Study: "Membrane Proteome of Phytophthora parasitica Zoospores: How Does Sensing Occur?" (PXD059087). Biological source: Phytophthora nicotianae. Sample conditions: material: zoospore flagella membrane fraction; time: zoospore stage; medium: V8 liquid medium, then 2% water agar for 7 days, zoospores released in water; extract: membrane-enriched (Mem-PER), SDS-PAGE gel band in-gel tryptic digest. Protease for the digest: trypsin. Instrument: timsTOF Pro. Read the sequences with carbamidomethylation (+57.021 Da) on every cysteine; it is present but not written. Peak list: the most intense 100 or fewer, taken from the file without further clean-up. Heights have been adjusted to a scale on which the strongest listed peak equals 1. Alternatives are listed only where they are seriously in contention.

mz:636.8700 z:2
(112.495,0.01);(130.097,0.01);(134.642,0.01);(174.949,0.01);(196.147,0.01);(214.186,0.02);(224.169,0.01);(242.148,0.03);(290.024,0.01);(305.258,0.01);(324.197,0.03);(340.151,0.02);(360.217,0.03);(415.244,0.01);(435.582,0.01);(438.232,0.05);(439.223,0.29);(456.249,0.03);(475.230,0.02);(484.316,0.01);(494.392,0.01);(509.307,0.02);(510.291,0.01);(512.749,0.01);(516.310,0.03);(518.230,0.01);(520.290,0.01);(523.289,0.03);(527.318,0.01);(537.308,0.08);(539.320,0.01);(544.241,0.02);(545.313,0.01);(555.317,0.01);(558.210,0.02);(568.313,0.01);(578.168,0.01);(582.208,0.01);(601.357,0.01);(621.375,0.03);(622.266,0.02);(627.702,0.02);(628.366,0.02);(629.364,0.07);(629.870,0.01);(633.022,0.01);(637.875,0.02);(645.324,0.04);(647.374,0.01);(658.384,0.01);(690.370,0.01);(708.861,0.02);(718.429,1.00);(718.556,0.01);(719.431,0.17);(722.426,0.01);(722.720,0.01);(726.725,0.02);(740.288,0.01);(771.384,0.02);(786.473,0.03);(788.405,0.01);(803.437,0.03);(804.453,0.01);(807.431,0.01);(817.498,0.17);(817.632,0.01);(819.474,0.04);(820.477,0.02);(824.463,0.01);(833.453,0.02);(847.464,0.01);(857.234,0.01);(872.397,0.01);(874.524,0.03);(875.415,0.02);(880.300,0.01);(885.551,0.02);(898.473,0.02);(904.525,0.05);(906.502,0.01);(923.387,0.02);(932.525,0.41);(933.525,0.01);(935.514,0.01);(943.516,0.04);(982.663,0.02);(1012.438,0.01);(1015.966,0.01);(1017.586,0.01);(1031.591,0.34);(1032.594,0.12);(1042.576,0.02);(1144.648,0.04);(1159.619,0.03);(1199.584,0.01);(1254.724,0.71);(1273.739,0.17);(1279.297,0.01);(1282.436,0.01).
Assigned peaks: 242.148 b2 | 324.197 b3-NH3 | 439.223 b4-NH3 | 456.249 b4 | 527.318 a5 | 537.308 b5-H2O | 555.317 b5 | 621.375 y5 | 718.429 y6 | 719.431 y6 M+1 | 817.498 y7 | 932.525 y8 | 933.525 y8 M+1 | 1031.591 y9 | 1032.594 y9 M+1
Match: QLVDVPSFLVR
Est. probability: 0.99
Next best: none
Mass error: +1.3 ppm | Precursor neutral mass: 1271.725 Da